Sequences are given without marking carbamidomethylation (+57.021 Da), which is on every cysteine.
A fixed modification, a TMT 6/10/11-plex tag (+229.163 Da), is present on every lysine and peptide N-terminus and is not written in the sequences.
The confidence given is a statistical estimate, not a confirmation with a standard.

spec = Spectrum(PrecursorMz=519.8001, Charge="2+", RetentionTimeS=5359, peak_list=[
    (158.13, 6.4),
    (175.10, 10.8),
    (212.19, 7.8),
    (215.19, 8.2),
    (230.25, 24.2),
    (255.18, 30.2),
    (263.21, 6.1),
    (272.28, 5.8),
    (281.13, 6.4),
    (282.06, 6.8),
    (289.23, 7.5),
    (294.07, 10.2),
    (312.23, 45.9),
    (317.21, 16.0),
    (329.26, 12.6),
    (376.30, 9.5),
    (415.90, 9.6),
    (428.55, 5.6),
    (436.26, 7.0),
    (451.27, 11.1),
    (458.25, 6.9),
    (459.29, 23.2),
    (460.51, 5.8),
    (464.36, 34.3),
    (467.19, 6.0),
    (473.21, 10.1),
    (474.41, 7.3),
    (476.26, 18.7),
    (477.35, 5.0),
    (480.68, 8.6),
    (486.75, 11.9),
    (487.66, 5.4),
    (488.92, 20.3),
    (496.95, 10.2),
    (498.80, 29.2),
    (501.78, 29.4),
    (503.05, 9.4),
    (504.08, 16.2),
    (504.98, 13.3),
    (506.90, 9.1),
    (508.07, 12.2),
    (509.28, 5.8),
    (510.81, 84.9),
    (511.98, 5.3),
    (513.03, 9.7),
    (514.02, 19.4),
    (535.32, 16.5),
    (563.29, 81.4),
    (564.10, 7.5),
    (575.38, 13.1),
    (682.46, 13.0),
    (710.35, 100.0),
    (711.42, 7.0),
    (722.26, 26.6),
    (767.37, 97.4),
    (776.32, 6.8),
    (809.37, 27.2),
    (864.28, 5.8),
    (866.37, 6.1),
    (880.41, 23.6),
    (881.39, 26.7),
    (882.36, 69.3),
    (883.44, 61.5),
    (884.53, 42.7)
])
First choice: SFVFGPR
How sure: 99%
Close rivals: none in contention
Molecular formula: C47[13C]4H76N11[15N]O11
Mass error: -0.4 ppm
Matched intensity: 43%
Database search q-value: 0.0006
From protein: tRNA (guanine(10)-N(2))-methyltransferase (PAPYR_4948, A0ABQ8UIU2)
Taxon: Paratrimastix pyriformis
Order not fixed by the main ion series: none
Peak labels: y1-NH3 158.13, y1 175.10, a1 289.23, b1 317.21, y3 329.26, a2 436.26, y4-H2O 458.25, b2 464.36, y4 476.26, y4 iso1 477.35, precursor-H2O++ 510.81, a3 535.32, b3 563.29, b3 iso1 564.10, y5 575.38, b4 710.35, b4 iso1 711.42, y6 722.26, b5 767.37

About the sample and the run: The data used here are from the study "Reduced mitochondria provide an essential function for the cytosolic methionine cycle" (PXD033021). The sample was taken from Paratrimastix pyriformis. Enzyme used for proteolysis: trypsin. For these measurements the instrument was Orbitrap Fusion and fragmentation was done by CID. Low-resolution MS/MS; allow 0.5 m/z on fragment masses.